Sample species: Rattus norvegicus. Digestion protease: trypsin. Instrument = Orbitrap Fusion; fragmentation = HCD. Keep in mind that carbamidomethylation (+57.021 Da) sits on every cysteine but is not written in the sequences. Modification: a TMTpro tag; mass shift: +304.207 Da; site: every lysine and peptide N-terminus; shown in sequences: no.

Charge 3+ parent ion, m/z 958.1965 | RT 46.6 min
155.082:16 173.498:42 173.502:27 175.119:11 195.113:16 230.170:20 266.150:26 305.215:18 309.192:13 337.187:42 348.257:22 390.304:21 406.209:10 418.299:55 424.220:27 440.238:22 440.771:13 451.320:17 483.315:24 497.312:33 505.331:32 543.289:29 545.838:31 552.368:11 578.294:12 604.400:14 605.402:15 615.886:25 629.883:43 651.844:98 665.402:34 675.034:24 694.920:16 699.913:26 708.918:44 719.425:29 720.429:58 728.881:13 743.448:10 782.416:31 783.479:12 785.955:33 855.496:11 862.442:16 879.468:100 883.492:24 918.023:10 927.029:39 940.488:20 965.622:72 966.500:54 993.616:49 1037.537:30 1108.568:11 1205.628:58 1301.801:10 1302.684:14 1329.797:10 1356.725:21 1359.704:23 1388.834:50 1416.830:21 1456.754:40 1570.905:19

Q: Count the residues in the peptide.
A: A total of 28 residues.

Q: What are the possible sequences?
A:
  RAPPGPLPPAASPGPPAASPPAAPSSPR [very high, 99%]

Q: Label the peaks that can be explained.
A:
155.082  PG internal
175.119  y1
195.113  PP internal
266.150  APP internal
305.215  whole tag
337.187  PPAA internal
424.220  PPAAS internal
440.238  y9++
440.771  b6++
497.312  b7++
543.289  y5
545.838  b8++
629.883  b10++
651.844  y14++
665.402  b11++
699.913  b12-H2O++
708.918  b12++
728.881  y16++
782.416  y8
783.479  b5
785.955  b14++
862.442  y9-NH3
879.468  y9
940.488  y21++
965.622  a7
966.500  y10
993.616  b7
1037.537  y11
1108.568  y12
1205.628  y13
1301.801  a11
1302.684  y14
1329.797  b11
1359.704  y15
1388.834  a12
1416.830  b12
1456.754  y16
1570.905  b14